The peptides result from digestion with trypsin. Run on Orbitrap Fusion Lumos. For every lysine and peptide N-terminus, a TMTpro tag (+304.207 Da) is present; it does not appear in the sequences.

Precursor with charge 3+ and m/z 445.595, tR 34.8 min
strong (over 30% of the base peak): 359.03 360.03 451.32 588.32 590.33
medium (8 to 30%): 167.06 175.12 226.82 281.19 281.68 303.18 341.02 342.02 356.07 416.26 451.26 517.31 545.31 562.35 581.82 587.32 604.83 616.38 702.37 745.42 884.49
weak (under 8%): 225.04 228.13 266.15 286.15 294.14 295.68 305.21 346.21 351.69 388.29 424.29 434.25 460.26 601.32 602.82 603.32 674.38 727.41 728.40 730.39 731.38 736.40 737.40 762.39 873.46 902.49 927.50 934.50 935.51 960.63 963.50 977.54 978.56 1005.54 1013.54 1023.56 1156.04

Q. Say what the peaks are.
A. 175.12 y1 +R, 303.18 y3 +GA, 416.26 y4 +I, 517.31 y5 +T, 616.38 y6 +V, 745.42 y7 +E, 451.26 y8^2 +R, 434.25 b1 +E, 295.68 b2^2 +R, 460.26 b5^2 +EVT, 545.31 b7^2 +IG, 286.15 y3-17, 727.41 y7-18, 884.49 y8-17, 702.37 b3-17, 351.69 b3-17^2, 902.49 b5-17, 305.21 intact tag

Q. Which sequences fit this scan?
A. EREVTIGAR [99%]

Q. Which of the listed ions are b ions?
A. b1, b2, b5 and b7.

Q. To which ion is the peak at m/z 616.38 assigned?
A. The ion at m/z 616.38 is y6, corresponding to the last 6 residues (VTIGAR), charge 1+.

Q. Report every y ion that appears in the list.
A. y1, y3, y4, y5, y6, y7 and y8.

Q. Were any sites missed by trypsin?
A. 1 in total, after R2.